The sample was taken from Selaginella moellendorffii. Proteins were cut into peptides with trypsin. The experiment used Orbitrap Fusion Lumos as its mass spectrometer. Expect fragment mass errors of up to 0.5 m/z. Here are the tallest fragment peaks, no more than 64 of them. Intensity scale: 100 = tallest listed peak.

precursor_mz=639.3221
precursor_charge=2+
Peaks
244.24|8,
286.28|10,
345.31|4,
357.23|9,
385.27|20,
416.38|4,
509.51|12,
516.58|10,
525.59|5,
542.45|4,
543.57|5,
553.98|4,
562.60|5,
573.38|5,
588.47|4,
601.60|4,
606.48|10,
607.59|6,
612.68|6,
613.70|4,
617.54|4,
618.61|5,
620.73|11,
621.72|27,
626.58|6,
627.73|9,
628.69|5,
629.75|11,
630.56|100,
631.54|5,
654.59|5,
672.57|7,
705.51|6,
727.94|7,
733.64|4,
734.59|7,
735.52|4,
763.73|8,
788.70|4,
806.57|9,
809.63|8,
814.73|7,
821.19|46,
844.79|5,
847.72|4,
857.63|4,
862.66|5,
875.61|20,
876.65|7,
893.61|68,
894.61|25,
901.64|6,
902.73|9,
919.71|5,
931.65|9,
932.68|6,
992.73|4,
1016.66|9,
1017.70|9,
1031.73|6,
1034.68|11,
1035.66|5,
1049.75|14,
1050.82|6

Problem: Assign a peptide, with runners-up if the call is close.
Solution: DLGVSTVW[+3.9949]GDPK
Probability: 90%

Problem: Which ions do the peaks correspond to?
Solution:
y2: 244.24
b3: 286.28
b4: 385.27
y4: 416.38
y10-H2O²⁺: 516.58
b6: 573.38
y5-H2O: 588.47
y5: 606.48
p-H2O²⁺: 630.56
b7-H2O: 654.59
b7: 672.57
y6: 705.51
y7: 806.57
b8: 862.66
y8-H2O: 875.61
y8: 893.61
y8 isotope: 894.61
b9-H2O: 901.64
b9: 919.71
y9: 992.73
b10-H2O: 1016.66
y10-H2O: 1031.73
b10: 1034.68
b10 isotope: 1035.66
y10: 1049.75
y10 isotope: 1050.82

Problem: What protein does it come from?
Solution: NAD-dependent epimerase/dehydratase domain-containing protein (SELMODRAFT_448337, D8T6L2), residues 135 to 146 (not unique: other genes encoding it, 2).

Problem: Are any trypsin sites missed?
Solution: Zero missed sites.